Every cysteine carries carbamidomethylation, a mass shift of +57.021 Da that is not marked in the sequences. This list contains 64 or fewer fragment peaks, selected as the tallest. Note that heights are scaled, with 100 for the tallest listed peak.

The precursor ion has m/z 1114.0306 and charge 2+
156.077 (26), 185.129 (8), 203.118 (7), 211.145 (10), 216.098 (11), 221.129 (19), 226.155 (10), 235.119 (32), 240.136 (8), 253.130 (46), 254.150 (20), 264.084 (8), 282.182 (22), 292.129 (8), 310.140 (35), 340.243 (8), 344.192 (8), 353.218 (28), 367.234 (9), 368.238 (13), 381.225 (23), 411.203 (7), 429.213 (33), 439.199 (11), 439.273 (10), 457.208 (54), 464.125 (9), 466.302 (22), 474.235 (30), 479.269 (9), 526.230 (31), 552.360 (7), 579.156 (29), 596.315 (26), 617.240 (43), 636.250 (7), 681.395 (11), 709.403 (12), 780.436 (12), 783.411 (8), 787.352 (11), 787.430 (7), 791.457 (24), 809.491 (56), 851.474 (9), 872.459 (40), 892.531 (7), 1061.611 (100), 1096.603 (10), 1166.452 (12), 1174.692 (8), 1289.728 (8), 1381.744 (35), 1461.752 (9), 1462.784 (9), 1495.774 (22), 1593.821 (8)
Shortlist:
1) EPTFCMGDDIPLAALSQKPH, probability 99%
Molecular formula: C97H151N25O31S2; Protein's organism: Cajanus cajan; Precursor neutral mass: 2226.047 Da
Fragment annotation: 1061.611 y10 | 457.208 b4-H2O | 253.130 y2 | 617.240 b5-H2O | 310.140 b3-H2O | 235.119 y2-H2O | 353.218 int(PLAA) | 156.077 y1 | 596.315 y5 | 381.225 y3 | 282.182 int(PLA) | 466.302 int(PLAAL) | 709.403 y6 | 1166.452 b10 | 780.436 y7 | 851.474 y8 | 464.125 int(CMGD) | 344.192 int(SQK) | 1174.692 y11 | 1289.728 y12

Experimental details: Sample organism: Cajanus cajan. Conditions of this sample: material: leaf. Digestion: trypsin. MS instrument: Q Exactive HF.